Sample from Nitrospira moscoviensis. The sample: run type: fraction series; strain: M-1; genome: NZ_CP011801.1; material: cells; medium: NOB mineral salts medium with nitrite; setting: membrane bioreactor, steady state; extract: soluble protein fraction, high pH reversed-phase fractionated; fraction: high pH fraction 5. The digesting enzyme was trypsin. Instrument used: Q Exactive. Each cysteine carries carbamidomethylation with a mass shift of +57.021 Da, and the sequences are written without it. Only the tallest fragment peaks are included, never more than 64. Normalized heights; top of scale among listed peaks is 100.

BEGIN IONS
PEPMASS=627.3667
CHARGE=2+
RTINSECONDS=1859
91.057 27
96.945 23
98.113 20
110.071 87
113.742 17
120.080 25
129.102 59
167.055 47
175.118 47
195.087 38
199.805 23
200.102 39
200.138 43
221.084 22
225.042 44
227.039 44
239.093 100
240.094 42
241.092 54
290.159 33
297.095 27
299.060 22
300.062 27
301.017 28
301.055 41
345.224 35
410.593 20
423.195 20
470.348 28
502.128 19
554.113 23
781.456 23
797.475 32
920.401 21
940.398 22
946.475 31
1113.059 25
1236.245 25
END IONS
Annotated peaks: 175.118 y1 | 345.224 y3 | 797.475 y7 | 200.102 b2
Sequence: AQTRPLIEGIR [good, 90%]
Mods: none | Elemental formula: C54H96N18O16 | Calculated mass: 1252.7252 Da | Protein match: Probable cytosol aminopeptidase (pepA, A0A0K2G6Y2) | Residues: 167-177 | Taxon: Nitrospira moscoviensis | Order not fixed by the main ion series: A1-Q2, T3-R4, P5-E8, G9-I10